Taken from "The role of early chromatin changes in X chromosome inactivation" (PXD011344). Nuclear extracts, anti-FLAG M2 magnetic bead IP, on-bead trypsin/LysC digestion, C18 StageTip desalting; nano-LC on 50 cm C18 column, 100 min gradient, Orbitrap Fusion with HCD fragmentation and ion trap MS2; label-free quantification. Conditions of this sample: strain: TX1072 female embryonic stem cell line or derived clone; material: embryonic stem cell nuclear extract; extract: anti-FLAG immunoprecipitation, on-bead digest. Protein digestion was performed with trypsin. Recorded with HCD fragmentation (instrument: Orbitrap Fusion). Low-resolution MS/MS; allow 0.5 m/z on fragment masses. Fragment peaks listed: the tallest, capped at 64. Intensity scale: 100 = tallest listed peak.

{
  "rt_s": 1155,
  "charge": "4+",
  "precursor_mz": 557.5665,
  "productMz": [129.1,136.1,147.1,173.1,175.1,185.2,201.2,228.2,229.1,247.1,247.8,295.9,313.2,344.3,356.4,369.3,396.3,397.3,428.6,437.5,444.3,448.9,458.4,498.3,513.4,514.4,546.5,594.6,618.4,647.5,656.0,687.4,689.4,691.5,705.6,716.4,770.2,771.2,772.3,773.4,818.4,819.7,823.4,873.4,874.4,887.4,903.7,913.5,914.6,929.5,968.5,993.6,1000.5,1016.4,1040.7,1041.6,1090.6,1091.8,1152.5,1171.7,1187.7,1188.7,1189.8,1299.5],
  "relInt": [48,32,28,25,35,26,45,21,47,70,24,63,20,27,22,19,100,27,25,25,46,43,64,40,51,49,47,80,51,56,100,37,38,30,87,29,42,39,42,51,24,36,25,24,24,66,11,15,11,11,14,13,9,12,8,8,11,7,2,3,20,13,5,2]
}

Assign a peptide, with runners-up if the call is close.
RAPAPPPPQQPPPSPVVPNRK (99%)

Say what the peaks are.
- y1 +K, 147.1
- y8^2, 448.9
- y9 +P, 993.6
- y10 +P, 1090.6
- y11 +P, 1187.7
- y11^2, 594.6
- y15^2, 819.7
- y19^2, 1000.5
- y20^3 +A, 691.5
- b2 +RA, 228.2
- b4 +PA, 396.3
- b5^2 +P, 247.1
- b6^2 +P, 295.9
- b7 +P, 687.4
- b7^2, 344.3
- b10 +PQQ, 1040.7
- a1 or y1-18, 129.1
- b4 iso1, 397.3
- y10 iso1, 1091.8
- y11 iso1, 1188.7

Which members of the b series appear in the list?
b2, b4, b5, b6, b7 and b10.

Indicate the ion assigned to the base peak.
The peak at m/z 396.3 is the ion b4, which here means the first 4 residues (RAPA), charge 1+.

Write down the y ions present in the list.
y1, y8, y9, y10, y11, y15, y19 and y20.

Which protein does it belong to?
Protein cordon-bleu (Cobl, Q5NBX1), residues 359 to 379.